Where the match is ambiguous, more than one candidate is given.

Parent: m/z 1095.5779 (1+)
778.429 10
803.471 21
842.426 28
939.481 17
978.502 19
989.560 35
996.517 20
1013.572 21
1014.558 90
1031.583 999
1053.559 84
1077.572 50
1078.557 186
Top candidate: RPRHQGVM(ox)V
Estimated confidence: probable, 85%
Not ruled out: RPPAATSPAEV - unlikely, 10%
More than one sequence is compatible with the scan.
Modifications: oxidation on M8
Explained intensity: 83%
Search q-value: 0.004
Neutral mass: 1094.571 Da
Order not fixed by the main ion series: R3-M8
Annotation for the first candidate:
778.43 → y7-CH4SO
842.43 → y7
939.48 → y8
978.50 → b8
1031.58 → prec-CH4SO
1077.57 → prec-H2O
1078.56 → prec-NH3

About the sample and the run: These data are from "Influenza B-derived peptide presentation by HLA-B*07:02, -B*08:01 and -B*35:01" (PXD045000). The sample analysed here came from Homo sapiens. The sample: strain: C1R.B*07:02; material: B-lymphoblastoid cells; genotype: transfected with HLA-B*07:02; treatment: uninfected; extract: HLA class I peptides immunopurified with W6/32 antibody; fraction: pool 1. Measurement was carried out with no protease digestion. Instrument | Q Exactive.